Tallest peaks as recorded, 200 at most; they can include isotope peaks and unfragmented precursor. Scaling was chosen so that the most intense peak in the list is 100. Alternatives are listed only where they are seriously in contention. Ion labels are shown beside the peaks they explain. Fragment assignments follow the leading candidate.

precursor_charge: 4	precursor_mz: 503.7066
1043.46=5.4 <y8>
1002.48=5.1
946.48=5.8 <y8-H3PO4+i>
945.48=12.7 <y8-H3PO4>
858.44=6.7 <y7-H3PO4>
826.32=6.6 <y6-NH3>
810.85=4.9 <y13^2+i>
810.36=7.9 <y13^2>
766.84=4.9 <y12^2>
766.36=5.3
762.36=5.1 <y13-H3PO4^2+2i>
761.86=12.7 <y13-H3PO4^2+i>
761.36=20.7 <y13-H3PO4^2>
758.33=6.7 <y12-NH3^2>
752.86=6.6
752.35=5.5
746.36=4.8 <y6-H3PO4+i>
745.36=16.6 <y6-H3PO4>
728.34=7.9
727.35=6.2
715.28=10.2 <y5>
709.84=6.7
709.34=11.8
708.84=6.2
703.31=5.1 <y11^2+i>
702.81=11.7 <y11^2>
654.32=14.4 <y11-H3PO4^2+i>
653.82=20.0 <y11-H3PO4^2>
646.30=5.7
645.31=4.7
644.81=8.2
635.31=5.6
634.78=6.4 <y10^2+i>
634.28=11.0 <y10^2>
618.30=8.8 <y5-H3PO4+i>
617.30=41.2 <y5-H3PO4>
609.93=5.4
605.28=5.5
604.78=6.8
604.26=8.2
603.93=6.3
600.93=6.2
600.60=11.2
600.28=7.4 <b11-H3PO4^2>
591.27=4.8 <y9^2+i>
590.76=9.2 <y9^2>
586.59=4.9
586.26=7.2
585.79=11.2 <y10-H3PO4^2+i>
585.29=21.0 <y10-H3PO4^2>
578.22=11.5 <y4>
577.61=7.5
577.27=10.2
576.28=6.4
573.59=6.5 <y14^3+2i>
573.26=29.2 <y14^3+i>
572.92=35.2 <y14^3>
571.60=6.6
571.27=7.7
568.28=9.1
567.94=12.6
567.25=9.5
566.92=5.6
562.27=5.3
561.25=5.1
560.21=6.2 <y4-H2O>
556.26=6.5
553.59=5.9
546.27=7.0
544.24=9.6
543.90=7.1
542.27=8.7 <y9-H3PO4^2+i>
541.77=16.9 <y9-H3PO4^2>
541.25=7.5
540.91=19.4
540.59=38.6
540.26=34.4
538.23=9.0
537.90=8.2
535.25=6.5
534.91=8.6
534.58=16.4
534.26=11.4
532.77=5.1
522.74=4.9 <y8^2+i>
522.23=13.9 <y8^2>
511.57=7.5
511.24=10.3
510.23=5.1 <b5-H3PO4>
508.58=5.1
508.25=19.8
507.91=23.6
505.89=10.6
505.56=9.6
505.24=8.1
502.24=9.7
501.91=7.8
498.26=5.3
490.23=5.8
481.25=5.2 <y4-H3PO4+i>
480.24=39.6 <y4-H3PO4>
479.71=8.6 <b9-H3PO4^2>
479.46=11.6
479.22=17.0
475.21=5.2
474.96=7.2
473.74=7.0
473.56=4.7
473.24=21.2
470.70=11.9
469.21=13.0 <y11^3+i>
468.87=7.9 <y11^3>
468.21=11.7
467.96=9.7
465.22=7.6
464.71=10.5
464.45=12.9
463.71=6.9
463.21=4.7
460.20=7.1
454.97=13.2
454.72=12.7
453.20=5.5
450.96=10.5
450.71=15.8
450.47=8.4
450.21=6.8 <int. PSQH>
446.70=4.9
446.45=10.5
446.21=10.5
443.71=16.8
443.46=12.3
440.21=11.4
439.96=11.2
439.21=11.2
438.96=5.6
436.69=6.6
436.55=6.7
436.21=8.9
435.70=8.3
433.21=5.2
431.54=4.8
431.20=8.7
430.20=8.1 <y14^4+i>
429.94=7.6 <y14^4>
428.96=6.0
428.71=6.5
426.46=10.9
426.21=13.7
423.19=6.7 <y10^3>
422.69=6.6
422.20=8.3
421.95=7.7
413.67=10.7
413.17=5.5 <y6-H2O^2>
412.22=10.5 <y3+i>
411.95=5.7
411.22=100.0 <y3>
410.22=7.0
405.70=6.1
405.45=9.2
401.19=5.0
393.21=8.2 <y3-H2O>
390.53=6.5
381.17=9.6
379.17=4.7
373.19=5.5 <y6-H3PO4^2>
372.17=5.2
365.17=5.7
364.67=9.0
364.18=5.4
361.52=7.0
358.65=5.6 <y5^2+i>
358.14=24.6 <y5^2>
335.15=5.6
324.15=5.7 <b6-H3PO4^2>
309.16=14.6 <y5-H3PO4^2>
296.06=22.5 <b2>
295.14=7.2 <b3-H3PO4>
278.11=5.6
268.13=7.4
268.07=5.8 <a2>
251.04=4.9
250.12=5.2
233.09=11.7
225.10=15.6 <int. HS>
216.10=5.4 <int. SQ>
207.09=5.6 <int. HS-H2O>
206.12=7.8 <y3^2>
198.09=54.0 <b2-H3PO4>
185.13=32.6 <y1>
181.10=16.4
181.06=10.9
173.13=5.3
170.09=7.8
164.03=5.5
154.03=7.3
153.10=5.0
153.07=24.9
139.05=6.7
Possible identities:
1) NT(ph)PSQHSHSIQHS(ph)PER(+10), 0.98
Chemical formula: C69[13C]6H118N24[15N]4O33P2; Precursor error: -0.1 ppm; Intensity explained: 42%; From protein: Bcl-2-associated transcription factor 1 (BCLAF1, Q9NYF8); Position in protein: 256-271; Species: Homo sapiens; Measured neutral mass: 2010.797 Da; Stretches of unproven order: N1-T2, S9-Q11, P14-E15

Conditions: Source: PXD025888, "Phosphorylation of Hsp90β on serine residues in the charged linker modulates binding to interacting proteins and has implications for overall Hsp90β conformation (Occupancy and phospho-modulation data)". The sample material stems from Homo sapiens. Run on Orbitrap Fusion.